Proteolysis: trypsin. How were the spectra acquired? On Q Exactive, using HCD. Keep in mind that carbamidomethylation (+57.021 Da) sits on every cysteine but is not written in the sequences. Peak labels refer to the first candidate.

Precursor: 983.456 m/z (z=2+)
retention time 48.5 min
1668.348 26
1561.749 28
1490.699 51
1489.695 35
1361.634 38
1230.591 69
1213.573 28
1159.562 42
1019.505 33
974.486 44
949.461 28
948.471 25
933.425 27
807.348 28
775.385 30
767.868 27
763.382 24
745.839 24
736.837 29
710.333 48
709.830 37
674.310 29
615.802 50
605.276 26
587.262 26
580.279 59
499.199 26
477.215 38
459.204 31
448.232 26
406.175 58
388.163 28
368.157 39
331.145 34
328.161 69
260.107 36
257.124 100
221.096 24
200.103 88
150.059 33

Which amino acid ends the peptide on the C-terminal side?
The residue is methionine (M).

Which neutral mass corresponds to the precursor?
The expression (m/z − 1.00728) × 2 evaluates to 1964.897 Da.

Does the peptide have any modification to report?
No.

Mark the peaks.
y1 +M	150.059
y2 +A	221.096
y4 +QG	406.175
y5 +A	477.215
y7 +GA	605.276
y9 +AM	807.348
b4	448.232
b7 +QQA	775.385
b9 +AQ	974.486
b11 +NA	1159.562
b11^2+	580.279
b12 +A	1230.591
b12^2+	615.802
b13 +M	1361.634
b14^2+ +G	709.830
b15 +A	1489.695
y3-18	260.107
y4-18	388.163
b3-18	331.145
b12-17	1213.573
b15-17^2+	736.837
int(QA)	200.103
int(QQ)	257.124
int(QQA)	328.161
b14^2+ 13C	710.333
b15 13C	1490.699

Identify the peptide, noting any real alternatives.
NPHVQQAAQNAAMGAAQGAM [99%]

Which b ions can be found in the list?
b4, b7, b9, b11, b12, b13, b14 and b15.

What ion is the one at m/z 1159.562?
For m/z 1159.562, the assignment is b11: the first 11 residues (NPHVQQAAQNA), charge 1+.

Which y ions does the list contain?
y1, y2, y4, y5, y7 and y9.